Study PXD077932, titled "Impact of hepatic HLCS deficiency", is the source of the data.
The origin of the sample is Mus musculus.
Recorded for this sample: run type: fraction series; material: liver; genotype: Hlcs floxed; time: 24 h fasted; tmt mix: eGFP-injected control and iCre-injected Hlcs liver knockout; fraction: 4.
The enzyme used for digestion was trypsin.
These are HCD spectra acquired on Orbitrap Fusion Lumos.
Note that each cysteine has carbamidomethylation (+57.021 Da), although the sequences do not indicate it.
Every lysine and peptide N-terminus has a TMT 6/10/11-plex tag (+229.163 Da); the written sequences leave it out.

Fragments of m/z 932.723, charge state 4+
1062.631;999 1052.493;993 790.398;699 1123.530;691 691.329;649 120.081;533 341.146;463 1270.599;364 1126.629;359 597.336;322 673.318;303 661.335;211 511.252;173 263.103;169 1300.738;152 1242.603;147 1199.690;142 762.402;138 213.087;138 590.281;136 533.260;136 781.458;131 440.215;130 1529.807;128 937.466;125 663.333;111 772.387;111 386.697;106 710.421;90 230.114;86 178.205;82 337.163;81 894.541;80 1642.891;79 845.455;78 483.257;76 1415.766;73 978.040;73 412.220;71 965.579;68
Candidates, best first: {"DGMGTVFDAFPDQVAIQLNDTHPALAIPELM[+15.9949]R": "90%"}
Modified residues: oxidation on M31
Theoretical neutral mass: 3726.8589 Da
Bonds covered: 11 of 31
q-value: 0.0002
Protein's organism: Mus musculus
Precursor neutral mass: 3726.863 Da
Residues whose order the peaks leave open: D1-M3, P11-H22, P23-L25, A26-I27, P28-R32
Explained peaks: y5+ = 661.34; y7+ +AI = 845.46; y10+ +PAL = 1126.63; b3+ +DGM = 533.26; b4+ +G = 590.28; b5+ +T = 691.33; b6+ +V = 790.40; b7+ +F = 937.47; b8+ +D = 1052.49; b9+ +A = 1123.53; b10+ +F = 1270.60; y5-CH4SO+ = 597.34; y6-CH4SO+ = 710.42; y7-CH4SO+ = 781.46; y8-CH4SO+ = 894.54; y9-CH4SO+ = 965.58; y10-CH4SO+ = 1062.63; y11-CH4SO+ = 1199.69; y12-CH4SO+ = 1300.74; y13-CH4SO+ = 1415.77; y14-CH4SO+ = 1529.81; y15-CH4SO+ = 1642.89; b5-H2O+ = 673.32; b6-H2O+ = 772.39; a5+ = 663.33; a6+ = 762.40; a10+ = 1242.60; internal-PD = 213.09; internal-FD = 263.10; internal-PDQ = 341.15; internal-PDQV = 440.22; internal-PDQVA = 511.25; immonium F = 120.08